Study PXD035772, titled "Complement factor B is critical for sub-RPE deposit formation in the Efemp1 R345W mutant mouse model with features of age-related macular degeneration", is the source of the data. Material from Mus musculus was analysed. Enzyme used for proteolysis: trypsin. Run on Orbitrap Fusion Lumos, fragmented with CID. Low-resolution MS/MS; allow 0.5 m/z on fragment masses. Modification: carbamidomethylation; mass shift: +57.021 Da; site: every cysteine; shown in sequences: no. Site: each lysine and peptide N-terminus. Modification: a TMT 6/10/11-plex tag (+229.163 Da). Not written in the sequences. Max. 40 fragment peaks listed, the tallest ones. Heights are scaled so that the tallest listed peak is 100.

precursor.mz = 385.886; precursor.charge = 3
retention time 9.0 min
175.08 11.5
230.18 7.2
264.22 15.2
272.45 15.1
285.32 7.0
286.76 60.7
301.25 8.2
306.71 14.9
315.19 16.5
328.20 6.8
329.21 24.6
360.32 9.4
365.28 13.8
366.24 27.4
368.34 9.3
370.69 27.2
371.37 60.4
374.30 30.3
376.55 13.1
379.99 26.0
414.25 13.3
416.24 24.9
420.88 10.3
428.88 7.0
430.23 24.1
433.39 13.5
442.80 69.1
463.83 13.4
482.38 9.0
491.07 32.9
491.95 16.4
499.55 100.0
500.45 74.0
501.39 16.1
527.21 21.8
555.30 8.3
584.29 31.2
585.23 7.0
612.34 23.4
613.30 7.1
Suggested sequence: GERGPTGPR (0.99)
Modified residues: only the fixed ones; Intensity explained: 46%; Bonds covered: 7 of 8; Measured neutral mass: 1154.636 Da; Order taken from the database: G1-E2
Ion assignments: 442.80 (b7^2) | 286.76 (b3^2) | 491.07 (b8^2) | 584.29 (y6) | 370.69 (y7^2) | 379.99 (p-H2O^3) | 416.24 (b2) | 329.21 (y3) | 430.23 (y4) | 527.21 (y5) | 315.19 (b4^2) | 264.22 (y5^2) | 414.25 (b6^2) | 175.08 (y1) | 482.38 (b8-H2O^2) | 555.30 (b3-NH3) | 585.23 (y6 isotope)